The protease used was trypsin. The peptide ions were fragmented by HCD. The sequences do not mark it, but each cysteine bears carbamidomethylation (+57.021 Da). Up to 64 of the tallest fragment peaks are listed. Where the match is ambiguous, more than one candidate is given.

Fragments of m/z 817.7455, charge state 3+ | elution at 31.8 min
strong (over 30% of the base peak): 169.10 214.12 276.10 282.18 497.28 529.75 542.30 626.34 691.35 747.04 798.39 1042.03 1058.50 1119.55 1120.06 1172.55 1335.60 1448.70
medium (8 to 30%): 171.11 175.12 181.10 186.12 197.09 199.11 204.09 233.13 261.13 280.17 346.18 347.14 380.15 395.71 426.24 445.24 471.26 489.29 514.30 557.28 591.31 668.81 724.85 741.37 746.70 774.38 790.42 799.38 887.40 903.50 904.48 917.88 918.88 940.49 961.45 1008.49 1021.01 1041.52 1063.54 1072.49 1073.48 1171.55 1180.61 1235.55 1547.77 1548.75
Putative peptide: VNPTVQQHVIYNPYGDHQSVR (prob. 99%)
PTMs: none
Chemical formula: C108H163N33O33
Monoisotopic mass: 2450.2091 Da
Mass error: +2.3 ppm
Cleavages seen: 12 of 20
Interpreted peaks:
- 175.12: y1
- 489.29: y4
- 626.34: y5
- 741.37: y6
- 798.39: y7
- 961.45: y8
- 1058.50: y9
- 529.75: y9++
- 1172.55: y10
- 1335.60: y11
- 1448.70: y12
- 724.85: y12++
- 1547.77: y13
- 774.38: y13++
- 1119.55: y19++
- 214.12: b2
- 471.26: y4-H2O
- 197.09: b2-NH3
- 186.12: a2
- 171.11: PT-CO internal
- 181.10: PT-H2O internal
- 199.11: PT internal
- 233.13: PY-CO internal
- 261.13: PY internal
- 426.24: PTVQ internal
- 1120.06: y19++ isotope
Probable co-eluting peptide: VSLVYGQM[Oxidation]NEPPGAR, charge 2, m/z 817.41; its peaks: y5 497.28, y8 887.40, b9 1008.49, y11 1235.55